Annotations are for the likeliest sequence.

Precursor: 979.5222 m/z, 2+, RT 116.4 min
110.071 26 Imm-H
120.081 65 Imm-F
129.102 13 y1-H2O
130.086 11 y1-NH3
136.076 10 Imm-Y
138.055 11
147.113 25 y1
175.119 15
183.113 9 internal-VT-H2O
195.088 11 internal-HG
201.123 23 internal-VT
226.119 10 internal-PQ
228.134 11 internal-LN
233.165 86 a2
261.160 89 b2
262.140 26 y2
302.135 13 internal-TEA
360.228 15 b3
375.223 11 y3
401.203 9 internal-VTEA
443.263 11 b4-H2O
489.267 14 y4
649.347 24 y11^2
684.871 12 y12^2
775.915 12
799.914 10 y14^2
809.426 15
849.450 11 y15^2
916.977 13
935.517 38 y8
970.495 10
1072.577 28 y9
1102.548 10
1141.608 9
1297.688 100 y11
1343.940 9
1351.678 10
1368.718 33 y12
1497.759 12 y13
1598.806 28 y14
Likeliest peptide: FIVTEAPQHGYLLNLDK, 99%
Theoretical neutral mass: 1957.0309 Da
Bond coverage: 11 of 16
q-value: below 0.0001
Protein: FRAS1-related extracellular matrix protein 2 (FREM2, Q5SZK8)
Protein's organism: Homo sapiens
Residues the ladder does not order: F1-I2, P7-Q8, G10-L13

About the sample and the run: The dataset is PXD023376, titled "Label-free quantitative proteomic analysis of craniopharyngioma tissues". The sample was prepared from Homo sapiens. The sample: material: tumor tissue; clinical group: adamantinomatous craniopharyngioma. Digested with trypsin. MS2 spectra: HCD, acquired on Q Exactive Plus.